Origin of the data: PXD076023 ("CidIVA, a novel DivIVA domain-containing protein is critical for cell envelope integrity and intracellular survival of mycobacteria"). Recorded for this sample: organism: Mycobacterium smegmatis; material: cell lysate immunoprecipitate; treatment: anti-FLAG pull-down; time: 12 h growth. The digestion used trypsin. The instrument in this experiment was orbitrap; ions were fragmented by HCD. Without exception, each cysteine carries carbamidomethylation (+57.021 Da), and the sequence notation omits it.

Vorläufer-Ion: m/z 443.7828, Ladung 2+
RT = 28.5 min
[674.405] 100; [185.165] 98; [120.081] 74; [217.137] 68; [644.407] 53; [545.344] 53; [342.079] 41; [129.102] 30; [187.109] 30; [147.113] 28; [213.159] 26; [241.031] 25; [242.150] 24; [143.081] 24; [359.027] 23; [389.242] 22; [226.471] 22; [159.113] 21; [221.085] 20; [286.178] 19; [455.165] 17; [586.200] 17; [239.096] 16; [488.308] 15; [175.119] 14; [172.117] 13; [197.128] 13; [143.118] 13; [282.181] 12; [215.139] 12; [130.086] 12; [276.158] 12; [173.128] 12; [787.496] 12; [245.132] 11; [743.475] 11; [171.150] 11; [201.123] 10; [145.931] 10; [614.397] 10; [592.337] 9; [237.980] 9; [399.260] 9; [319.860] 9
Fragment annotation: 147.113 [y1 +K]; 276.158 [y2 +E]; 389.242 [y3 +L]; 488.308 [y4 +V]; 674.405 [y6 +SV]; 787.496 [y7 +I]; 213.159 [b2 +VI]; 399.260 [b4 +SV]; 129.102 [y1-H2O]; 130.086 [y1-NH3]; 282.181 [b3-H2O]; 185.165 [a2]; 286.178 [internal SVV]
Peptide: VISVVLEK
Confidence: 0.99
Other possibilities: none close
PTMs: none; Mass error: -2.8 ppm; Bonds covered: 6 of 7; Neutral mass: 885.551 Da